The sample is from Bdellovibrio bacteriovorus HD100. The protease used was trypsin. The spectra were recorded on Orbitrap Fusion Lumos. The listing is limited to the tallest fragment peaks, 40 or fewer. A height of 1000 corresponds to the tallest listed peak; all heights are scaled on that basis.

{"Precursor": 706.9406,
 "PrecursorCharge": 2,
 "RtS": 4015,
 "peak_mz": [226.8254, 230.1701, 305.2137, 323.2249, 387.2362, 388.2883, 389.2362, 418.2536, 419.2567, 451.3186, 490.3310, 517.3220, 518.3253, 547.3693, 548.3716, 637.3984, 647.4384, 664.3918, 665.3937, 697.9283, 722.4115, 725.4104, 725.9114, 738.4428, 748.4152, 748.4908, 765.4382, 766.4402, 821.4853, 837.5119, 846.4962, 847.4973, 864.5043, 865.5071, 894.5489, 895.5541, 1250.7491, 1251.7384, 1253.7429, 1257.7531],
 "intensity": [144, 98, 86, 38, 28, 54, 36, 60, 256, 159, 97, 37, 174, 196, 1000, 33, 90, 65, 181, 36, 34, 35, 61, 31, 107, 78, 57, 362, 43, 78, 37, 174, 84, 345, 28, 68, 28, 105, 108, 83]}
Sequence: (+304.21)-NVFTVPK(+304.21)
Estimated confidence: 99%
Competing matches: none found
Mass error: -1.3 ppm
Bond coverage: 6 of 6
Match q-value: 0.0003
Species: Bdellovibrio bacteriovorus
Observed mass: 1411.867 Da
Residues the ladder does not order: none
Interpreted peaks:
cleaved tag	305.2137
b1	419.2567
y1	451.3186
a2	490.3310
b2	518.3253
y2	548.3716
a3	637.3984
y3	647.4384
b3	665.3937
precursor-H2O^2	697.9283
a4	738.4428
y4	748.4908
b4	766.4402
a5	837.5119
b5-H2O	847.4973
b5	865.5071
y5	895.5541